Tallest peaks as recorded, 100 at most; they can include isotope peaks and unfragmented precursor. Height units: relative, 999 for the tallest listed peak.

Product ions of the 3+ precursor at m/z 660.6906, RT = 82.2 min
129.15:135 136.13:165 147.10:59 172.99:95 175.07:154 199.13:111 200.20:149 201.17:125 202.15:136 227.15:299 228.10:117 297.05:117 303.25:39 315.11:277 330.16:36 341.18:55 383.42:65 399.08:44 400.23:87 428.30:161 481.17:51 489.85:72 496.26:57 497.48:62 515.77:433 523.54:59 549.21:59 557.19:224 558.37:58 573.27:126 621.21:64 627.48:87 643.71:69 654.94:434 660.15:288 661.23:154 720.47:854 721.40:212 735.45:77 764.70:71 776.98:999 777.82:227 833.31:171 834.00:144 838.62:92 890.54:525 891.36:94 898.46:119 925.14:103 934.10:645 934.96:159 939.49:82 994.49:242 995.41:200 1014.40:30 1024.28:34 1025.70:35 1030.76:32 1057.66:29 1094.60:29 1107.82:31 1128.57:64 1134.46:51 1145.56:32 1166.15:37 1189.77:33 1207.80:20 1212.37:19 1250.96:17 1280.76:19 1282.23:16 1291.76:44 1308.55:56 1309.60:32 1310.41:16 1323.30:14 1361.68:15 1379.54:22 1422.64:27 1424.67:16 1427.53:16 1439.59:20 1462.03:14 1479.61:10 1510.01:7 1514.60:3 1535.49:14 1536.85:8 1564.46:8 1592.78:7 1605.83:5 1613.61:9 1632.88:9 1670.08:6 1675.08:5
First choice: ISNLLMYDAVTSDILRR (0.99)
Modified residues: none
Error: -0.5 ppm
Intensity explained: 50%
Protein match: Translation initiation factor eIF2B subunit epsilon (eif2b5.S, A0A974CRK6)
Taxon: Xenopus laevis
Marked peaks:
mz,ion
776.98,y13++
720.47,y12++
934.10,y16++
890.54,y15++
515.77,y9++
315.11,b3
557.19,y4
833.31,y14++
136.13,immonium Y
428.30,b4
175.07,y1
573.27,y10++
297.05,b3-H2O
925.14,y16-H2O++
172.99,a2
400.23,a4
1128.57,y10-NH3
558.37,y4 isotope
1145.56,y10
1030.76,y9
1422.64,y12-NH3
1439.59,y12

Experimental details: The sample was taken from Xenopus laevis. Recorded for this sample: material: egg extract; extract: biotinylated H3.3 N-terminal tail peptide pull-down, streptavidin beads. Protease used: trypsin. Mass spectrometer Orbitrap Fusion, fragmentation HCD. Fragments were measured at unit resolution, so match them within 0.5 m/z.